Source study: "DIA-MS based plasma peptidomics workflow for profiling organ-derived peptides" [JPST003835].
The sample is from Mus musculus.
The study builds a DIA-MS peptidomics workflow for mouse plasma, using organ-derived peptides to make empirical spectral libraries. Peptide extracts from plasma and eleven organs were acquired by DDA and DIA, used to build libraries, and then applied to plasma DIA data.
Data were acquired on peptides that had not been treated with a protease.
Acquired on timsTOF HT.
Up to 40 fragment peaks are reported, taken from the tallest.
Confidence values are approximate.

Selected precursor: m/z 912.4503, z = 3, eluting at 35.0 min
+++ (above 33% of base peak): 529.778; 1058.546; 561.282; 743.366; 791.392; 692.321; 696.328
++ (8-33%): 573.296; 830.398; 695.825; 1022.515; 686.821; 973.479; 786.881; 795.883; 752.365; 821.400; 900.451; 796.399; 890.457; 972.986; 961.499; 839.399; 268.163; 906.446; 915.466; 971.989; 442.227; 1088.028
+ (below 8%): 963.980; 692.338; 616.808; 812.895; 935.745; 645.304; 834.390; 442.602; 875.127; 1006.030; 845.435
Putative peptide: TITSQWKEEDATLSSPAVVMPTMGR
Estimated confidence: 90%
Modifications: none
Chemical formula: C117H191N31O40S2
Monoisotopic mass: 2734.3306 Da
Error: -0.6 ppm
Share of listed intensity explained: 86%
Precursor neutral mass: 2734.329 Da
Order taken from the database: T1-A11, P21-R25
Annotated peaks:
y10²⁺ 529.778
y10 1058.546
y5 561.282
b13-H2O²⁺ 743.366
y7 791.392
y6 692.321
b12²⁺ 13C 696.328
y11²⁺ 573.296
b15-H2O²⁺ 830.398
b12²⁺ 695.825
b19²⁺ 1022.515
b12-H2O²⁺ 686.821
b18²⁺ 13C 973.479
b14-H2O²⁺ 786.881
b14²⁺ 795.883
b13²⁺ 752.365
y8 890.457
b18²⁺ 972.986
y9 961.499
b15²⁺ 839.399
internal-PAV 268.163
p-H2O³⁺ 906.446
b20²⁺ 1088.028
b18-H2O²⁺ 963.980
y12²⁺ 616.808
b11²⁺ 645.304